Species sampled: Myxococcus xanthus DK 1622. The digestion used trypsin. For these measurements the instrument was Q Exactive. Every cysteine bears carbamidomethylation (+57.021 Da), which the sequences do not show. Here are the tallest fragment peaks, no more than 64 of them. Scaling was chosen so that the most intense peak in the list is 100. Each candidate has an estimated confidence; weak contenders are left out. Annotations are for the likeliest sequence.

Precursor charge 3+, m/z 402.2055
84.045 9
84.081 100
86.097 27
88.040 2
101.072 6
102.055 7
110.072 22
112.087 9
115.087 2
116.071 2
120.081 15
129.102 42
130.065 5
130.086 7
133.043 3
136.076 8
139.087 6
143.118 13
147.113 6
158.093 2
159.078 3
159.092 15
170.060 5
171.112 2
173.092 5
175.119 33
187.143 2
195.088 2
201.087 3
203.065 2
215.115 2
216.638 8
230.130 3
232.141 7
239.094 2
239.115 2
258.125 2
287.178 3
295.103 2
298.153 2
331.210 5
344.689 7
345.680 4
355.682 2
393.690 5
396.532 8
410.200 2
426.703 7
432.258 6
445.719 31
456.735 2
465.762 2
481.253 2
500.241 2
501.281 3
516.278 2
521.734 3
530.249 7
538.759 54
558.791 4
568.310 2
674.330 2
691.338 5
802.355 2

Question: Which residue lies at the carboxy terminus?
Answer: Arginine, written R.

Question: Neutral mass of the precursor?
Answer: Computed: 1203.595 Da. Method: (m/z − 1.00728) × 3.

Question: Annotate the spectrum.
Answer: y1 +R at 175.119 | y3²⁺ +TR at 216.638 | y5²⁺ +EE at 345.680 | y6²⁺ +E at 410.200 | y7²⁺ +A at 445.719 | y8²⁺ +W at 538.759 | b2²⁺ +KW at 158.093 | y8-NH3²⁺ at 530.249 | b2-NH3 at 298.153 | prec-NH3³⁺ at 396.532 | imm(E-H2O) at 84.045 | imm(K-NH3) at 84.081 | imm(E) at 102.055 | imm(R-NH3) at 112.087 | imm(W) at 159.092

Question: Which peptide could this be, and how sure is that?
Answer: KWAEEETRR, 0.99

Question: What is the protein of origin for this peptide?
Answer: histidine kinase (todK, Q1CX03), residues 253 to 261.